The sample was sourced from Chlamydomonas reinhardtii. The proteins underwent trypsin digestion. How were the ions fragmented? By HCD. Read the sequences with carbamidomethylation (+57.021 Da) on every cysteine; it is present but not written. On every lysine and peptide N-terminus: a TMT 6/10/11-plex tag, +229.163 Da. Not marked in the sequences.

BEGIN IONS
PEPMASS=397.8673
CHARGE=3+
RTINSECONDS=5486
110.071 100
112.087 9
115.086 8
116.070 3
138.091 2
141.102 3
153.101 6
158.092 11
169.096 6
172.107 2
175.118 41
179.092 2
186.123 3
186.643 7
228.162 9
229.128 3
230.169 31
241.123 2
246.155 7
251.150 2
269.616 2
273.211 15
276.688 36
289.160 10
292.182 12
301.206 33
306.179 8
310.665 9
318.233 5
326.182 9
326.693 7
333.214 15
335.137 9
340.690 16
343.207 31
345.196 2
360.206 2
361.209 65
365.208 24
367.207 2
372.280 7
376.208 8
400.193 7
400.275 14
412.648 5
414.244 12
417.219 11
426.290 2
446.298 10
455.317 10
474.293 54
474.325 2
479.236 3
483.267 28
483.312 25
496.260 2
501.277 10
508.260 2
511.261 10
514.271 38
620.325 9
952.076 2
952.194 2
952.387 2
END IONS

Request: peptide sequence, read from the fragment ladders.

With a charge of 3+, the precursor at m/z 397.8673 amounts to 1190.580 Da as a neutral molecule.

We read the y series from the C-terminus, starting from water plus a proton (19.018):
y1 175.118: +156.100 = R
y2 246.155: +71.037 = A
y3 343.207: +97.052 = P
y4 414.244: +71.037 = A
Mass difference, last y ion to MH+: 777.34 = a gap of unknown composition

b ions: N-terminus first, starting mass one proton (1.007):
b1 361.209: +360.202 = M with the terminal +229.16
b2 474.293: +113.084 = L/I

Across the two ladders, b 474.293 to the complement of y 414.244: 304.06 = a gap of unknown composition

These singly charged ions give only part of the sequence: ML(304.06 Da)APAR. Any L could be I.

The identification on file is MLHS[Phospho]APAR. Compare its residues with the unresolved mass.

- HS[Phospho]: calculated 304.057, observed 304.06
The whole peptide comes to 1190.583 Da, against 1190.580 measured.

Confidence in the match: 0.99
Ions assigned:
- 175.118: y_1+
- 246.155: y_2+
- 343.207: y_3+
- 172.107: y_3++
- 414.244: y_4+
- 361.209: b_1+
- 474.293: b_2+
- 306.179: b_3++
- 158.092: y_1-NH3+
- 229.128: y_2-NH3+
- 326.182: y_3-NH3+
- 483.267: y_5-H3PO4+
- 620.325: y_6-H3PO4+
- 310.665: y_6-H3PO4++
- 367.207: y_7-H3PO4++
- 340.690: b_4-H3PO4++
- 376.208: b_5-H3PO4++
- 333.214: a_1+
- 446.298: a_2+
- 365.208: p-H3PO4+++
- 141.102: internal AP-CO
- 169.096: internal AP
- 251.150: internal LH
- 110.071: immonium H
- 112.087: immonium R-NH3
- 230.169: cleaved tag